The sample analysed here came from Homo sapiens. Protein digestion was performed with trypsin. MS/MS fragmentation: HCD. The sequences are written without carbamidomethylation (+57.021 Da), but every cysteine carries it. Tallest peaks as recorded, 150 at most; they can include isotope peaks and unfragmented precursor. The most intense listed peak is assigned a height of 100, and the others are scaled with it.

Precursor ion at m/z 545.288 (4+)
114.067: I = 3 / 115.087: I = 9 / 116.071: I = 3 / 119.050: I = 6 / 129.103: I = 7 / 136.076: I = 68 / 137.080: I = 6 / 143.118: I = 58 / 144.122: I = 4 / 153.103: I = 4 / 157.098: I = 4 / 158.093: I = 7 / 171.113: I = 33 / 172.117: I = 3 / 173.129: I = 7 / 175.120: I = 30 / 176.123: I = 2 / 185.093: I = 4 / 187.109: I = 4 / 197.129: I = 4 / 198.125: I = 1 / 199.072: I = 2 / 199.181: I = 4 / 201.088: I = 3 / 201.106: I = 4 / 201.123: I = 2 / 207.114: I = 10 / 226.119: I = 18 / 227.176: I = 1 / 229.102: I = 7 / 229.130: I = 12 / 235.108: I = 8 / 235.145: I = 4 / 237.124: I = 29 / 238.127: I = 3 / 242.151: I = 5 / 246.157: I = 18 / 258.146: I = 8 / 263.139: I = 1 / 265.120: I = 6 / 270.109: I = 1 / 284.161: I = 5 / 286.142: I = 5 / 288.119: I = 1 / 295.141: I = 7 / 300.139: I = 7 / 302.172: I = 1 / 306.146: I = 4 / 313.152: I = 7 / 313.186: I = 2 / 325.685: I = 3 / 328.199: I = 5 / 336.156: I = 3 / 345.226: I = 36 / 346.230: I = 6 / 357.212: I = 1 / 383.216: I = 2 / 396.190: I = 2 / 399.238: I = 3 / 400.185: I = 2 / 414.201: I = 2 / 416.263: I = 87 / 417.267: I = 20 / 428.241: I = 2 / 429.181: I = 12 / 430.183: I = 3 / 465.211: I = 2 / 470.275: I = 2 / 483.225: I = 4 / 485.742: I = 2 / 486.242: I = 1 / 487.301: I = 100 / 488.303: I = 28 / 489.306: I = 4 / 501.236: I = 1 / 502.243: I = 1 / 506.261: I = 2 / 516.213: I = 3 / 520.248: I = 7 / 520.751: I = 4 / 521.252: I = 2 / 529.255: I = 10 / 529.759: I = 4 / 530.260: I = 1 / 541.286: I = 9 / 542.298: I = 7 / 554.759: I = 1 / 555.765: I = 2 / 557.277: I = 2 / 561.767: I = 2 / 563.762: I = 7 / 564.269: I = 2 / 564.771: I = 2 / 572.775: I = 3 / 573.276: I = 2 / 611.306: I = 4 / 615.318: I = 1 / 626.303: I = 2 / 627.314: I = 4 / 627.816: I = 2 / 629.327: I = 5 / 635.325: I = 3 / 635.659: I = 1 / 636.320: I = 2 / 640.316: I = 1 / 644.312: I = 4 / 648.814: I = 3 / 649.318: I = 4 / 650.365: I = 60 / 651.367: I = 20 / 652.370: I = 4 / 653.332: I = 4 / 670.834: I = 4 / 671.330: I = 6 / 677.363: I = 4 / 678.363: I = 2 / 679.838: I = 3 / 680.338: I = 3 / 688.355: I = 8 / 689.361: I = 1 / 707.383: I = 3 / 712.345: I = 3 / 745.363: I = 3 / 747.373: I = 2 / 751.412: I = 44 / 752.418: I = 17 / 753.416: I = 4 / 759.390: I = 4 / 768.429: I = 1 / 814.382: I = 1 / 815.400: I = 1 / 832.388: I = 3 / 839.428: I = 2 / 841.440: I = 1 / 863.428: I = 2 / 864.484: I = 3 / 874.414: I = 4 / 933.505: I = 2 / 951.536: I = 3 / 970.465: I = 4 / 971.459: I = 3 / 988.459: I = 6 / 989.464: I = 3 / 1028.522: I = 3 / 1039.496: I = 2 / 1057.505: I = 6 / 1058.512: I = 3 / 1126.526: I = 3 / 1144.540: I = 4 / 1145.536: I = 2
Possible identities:
* AVSPQSTKPMAESITYAAVAR: secure, 99%
Modified residues: none
Formula: C94H156N26O31S
Matched intensity: 77%
Residues whose order the peaks leave open: A1-V2, P4-E12, S13-I14
What each peak is: 175.120 -> y1 | 246.157 -> y2 | 345.226 -> y3 | 416.263 -> y4 | 487.301 -> y5 | 650.365 -> y6 | 325.685 -> y6^2 | 751.412 -> y7 | 951.536 -> y9 | 171.113 -> b2 | 258.146 -> b3 | 158.093 -> y1-NH3 | 229.130 -> y2-NH3 | 328.199 -> y3-NH3 | 399.238 -> y4-NH3 | 470.275 -> y5-NH3 | 153.103 -> b2-H2O | 653.332 -> b7-H2O | 648.814 -> b13-H2O^2 | 143.118 -> a2 | 157.098 -> internal SP-CO | 173.129 -> internal SI-CO | 185.093 -> internal SP | 187.109 -> internal VS | 198.125 -> internal PQ-CO | 201.088 -> internal AE | 201.106 -> internal PM-CO | 201.123 -> internal SI | 207.114 -> internal YA-CO | 226.119 -> internal PQ | 229.102 -> internal PM | 235.108 -> internal YA | 237.124 -> internal TY-CO | 242.151 -> internal AAV | 265.120 -> internal TY | 270.109 -> internal AES-H2O | 284.161 -> internal VSP | 288.119 -> internal AES | 295.141 -> internal SPQ-H2O | 300.139 -> internal PMA | 302.172 -> internal SIT | 306.146 -> internal YAA | 313.152 -> internal SPQ | 313.186 -> internal AAVA | 336.156 -> internal TYA | 400.185 -> internal SPQS | 414.201 -> internal PQST | 429.181 -> internal PMAE | 516.213 -> internal PMAES | 542.298 -> internal PQSTK | 136.076 -> imm. Y | 137.080 -> imm. Y M+1 | 144.122 -> a2 M+1 | 172.117 -> b2 M+1 | 176.123 -> y1 M+1 | 238.127 -> internal TY-CO M+1 | 346.230 -> y3 M+1 | 417.267 -> y4 M+1 | 430.183 -> internal PMAE M+1 | 488.303 -> y5 M+1 | 489.306 -> y5 M+2 | 649.318 -> b13-H2O^2 M+1 | 651.367 -> y6 M+1 | 652.370 -> y6 M+2 | 752.418 -> y7 M+1 | 753.416 -> y7 M+2